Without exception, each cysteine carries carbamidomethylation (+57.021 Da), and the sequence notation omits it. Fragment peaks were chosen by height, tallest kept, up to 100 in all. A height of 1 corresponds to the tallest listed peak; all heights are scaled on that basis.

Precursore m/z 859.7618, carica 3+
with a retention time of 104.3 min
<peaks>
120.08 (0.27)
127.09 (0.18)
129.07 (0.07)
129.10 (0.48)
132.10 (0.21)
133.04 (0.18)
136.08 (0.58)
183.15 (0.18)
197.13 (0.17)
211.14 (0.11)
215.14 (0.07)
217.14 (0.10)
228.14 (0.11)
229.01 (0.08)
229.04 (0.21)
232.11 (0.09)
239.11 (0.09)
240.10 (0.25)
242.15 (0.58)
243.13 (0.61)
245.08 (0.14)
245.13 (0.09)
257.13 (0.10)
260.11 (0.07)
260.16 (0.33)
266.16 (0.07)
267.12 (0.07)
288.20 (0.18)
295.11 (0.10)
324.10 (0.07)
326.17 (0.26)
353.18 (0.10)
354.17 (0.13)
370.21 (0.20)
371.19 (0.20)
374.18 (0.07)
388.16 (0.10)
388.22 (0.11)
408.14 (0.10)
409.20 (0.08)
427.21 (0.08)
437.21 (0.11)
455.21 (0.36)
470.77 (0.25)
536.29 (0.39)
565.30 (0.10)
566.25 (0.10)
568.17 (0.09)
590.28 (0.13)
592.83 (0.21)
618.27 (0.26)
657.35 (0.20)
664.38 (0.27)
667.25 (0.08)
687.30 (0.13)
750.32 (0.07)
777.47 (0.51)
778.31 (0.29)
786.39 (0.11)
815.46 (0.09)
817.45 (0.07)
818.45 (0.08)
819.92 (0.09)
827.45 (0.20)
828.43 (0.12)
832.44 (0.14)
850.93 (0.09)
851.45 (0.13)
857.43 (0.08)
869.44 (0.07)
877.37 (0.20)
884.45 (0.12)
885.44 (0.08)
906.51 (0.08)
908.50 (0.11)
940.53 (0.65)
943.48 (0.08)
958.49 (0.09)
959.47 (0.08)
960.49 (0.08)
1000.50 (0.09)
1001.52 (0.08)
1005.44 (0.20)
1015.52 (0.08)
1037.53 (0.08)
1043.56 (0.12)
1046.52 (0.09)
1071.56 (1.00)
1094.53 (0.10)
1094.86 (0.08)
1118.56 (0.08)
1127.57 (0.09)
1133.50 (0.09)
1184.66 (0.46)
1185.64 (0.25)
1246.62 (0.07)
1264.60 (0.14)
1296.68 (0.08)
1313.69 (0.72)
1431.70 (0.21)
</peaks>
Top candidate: KHGLEVIYMIEPIDEYCVQQL - 99%
Precursor mass error: -0.7 ppm
Backbone bonds with an ion: 13 of 20
Observed mass: 2576.264 Da
Matched peaks: 132.10 y1 +L, 260.16 y2 +Q, 388.22 y3 +Q, 1264.60 y10, 266.16 b2 +KH, 565.30 b5 +GLE, 664.38 b6 +V, 777.47 b7 +I, 940.53 b8 +Y, 470.77 b8(2+), 1071.56 b9 +M, 536.29 b9(2+), 1184.66 b10 +I, 592.83 b10(2+), 1313.69 b11 +E, 657.35 b11(2+), 819.92 b14(2+) +PID, 884.45 b15(2+) +E, 242.15 y2-H2O, 243.13 y2-NH3, 370.21 y3-H2O, 371.19 y3-NH3, 1296.68 b11-NH3, 183.15 int PI-CO, 211.14 int PI, 217.14 int MI-CO, 228.14 int VQ, 232.11 int CV-CO, 245.08 int DE, 245.13 int MI, 257.13 int QQ, 260.11 int CV, 267.12 int YM-CO, 295.11 int YM, 324.10 int YC, 326.17 int PID, 374.18 int MIE, 388.16 int CVQ, 408.14 int DEY, 455.21 int EPID, 778.31 int PIDEYC, 133.04 imm(C(cam)), 136.08 imm(Y)

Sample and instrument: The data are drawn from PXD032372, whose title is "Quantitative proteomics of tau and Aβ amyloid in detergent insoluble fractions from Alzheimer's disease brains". The material is from Homo sapiens. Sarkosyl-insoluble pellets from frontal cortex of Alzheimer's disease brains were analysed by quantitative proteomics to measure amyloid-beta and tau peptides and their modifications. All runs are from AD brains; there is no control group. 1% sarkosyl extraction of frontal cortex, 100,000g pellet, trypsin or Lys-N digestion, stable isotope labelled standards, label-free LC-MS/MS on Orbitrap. Sample conditions: material: frontal cortex; clinical group: Alzheimer's disease. Cleavage enzyme: Lys-N. Acquisition details: instrument Orbitrap Eclipse, fragmentation HCD.